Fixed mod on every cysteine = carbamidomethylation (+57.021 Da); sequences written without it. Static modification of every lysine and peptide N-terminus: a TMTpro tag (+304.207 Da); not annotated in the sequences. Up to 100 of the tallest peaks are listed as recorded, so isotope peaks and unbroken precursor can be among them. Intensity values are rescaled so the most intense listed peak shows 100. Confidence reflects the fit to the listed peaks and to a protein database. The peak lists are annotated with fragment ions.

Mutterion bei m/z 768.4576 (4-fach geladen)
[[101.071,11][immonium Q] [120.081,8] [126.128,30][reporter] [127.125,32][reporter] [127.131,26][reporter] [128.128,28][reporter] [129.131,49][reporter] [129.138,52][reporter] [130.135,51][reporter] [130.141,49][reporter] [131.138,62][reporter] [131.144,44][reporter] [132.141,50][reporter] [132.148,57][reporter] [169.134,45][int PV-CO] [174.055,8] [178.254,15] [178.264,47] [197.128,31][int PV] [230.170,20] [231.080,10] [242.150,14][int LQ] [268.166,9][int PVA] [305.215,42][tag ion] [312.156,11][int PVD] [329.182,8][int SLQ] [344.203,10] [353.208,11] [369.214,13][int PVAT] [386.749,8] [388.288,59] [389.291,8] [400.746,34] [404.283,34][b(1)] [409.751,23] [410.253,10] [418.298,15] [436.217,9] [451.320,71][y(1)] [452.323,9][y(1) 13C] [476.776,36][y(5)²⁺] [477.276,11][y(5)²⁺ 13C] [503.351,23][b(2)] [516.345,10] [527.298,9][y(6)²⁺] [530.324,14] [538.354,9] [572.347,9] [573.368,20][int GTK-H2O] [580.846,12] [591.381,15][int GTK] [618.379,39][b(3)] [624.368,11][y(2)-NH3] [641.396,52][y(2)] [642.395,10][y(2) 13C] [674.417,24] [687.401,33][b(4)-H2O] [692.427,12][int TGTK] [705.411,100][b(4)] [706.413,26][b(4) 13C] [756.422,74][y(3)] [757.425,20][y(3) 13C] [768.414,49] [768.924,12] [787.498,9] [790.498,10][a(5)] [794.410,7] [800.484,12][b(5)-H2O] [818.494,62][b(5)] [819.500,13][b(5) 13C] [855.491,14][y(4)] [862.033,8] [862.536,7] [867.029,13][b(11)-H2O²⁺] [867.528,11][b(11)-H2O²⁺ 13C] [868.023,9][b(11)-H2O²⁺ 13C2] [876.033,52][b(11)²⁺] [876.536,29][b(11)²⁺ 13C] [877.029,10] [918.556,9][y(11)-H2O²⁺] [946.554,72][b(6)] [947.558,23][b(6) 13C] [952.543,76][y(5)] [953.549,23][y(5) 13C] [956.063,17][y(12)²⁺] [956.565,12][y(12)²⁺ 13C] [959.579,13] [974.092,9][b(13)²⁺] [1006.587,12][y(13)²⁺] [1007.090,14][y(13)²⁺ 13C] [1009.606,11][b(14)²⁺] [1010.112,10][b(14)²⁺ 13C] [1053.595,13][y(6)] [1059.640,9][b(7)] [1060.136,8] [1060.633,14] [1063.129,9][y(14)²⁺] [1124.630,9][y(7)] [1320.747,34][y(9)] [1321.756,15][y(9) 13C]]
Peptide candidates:
  VVDSLQLTGTKPVATPVDW[+3.9949]K (fairly high)
Mods: oxidation to kynurenine on W19
Calculated mass: 3069.7896 Da
Matched intensity: 79%
Protein: Peroxiredoxin-6 (Prdx6, O08709)
Protein positions: 163-182
Species: Mus musculus
Neutral mass: 3069.801 Da

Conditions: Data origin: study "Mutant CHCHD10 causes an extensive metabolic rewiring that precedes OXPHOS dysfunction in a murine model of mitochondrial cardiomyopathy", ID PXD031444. The material is from Mus musculus. Sample details: material: heart. Enzymatic digestion was performed using trypsin. Instrument used: Orbitrap Fusion Lumos. Fragmentation used: HCD.